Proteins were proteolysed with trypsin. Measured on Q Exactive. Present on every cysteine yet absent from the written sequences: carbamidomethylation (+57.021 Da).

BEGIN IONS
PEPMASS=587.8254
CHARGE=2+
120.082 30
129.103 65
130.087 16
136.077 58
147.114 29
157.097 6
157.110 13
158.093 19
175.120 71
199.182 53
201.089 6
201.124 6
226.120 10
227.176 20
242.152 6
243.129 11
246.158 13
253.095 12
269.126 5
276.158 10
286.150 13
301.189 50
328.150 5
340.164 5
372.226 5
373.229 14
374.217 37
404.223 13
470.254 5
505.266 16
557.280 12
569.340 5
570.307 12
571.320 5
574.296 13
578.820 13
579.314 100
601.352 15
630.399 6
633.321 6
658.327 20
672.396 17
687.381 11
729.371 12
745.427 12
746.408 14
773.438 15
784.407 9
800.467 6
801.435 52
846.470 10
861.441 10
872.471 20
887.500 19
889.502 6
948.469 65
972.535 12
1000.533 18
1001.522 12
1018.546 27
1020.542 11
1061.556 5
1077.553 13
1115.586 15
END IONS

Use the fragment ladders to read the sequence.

Precursor: m/z 587.8254; charge: 2+; neutral mass: 1173.636 Da.

y series (read from the C-terminus; start 19.018, water plus a proton):
y1 175.120: +156.102 = R
y3 374.217: +199.097 = a gap that may be A + Q (this step gives no order)
y5 574.296: +200.079 = a gap that may be A + E (this step gives no order)
y6 687.381: +113.085 = L/I
y7 800.467: +113.086 = L/I
y8 887.500: +87.033 = S
y9 1018.546: +131.046 = M
The last y ion falls 156.10 short of MH+, which corresponds to R

Starting from a proton (1.007), the b series reads from the N-terminus:
b ion 601.352: +600.345 = residues left unassigned
b ion 672.396: +71.044 = A
b ion 801.435: +129.039 = E
b ion 872.471: +71.036 = A
b ion 1000.533: +128.062 = Q
End of the b ladder to MH+ - H2O: 156.10 = R

The match is the peptide RMSLLAEAQR. Its calculated mass is 1173.629 Da. Note that the steps do not separate L from I.

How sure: confident
Interpreted peaks: 175.120 [y1]; 374.217 [y3]; 574.296 [y5]; 687.381 [y6]; 800.467 [y7]; 887.500 [y8]; 1018.546 [y9]; 601.352 [b5]; 672.396 [b6]; 801.435 [b7]; 872.471 [b8]; 1000.533 [b9]; 157.110 [y1-H2O]; 158.093 [y1-NH3]; 286.150 [y2-NH3]; 1001.522 [y9-NH3]; 470.254 [b4-H2O]; 784.407 [b7-NH3]; 773.438 [a7]; 972.535 [a9]; 578.820 [parent-H2O++]; 579.314 [parent-NH3++]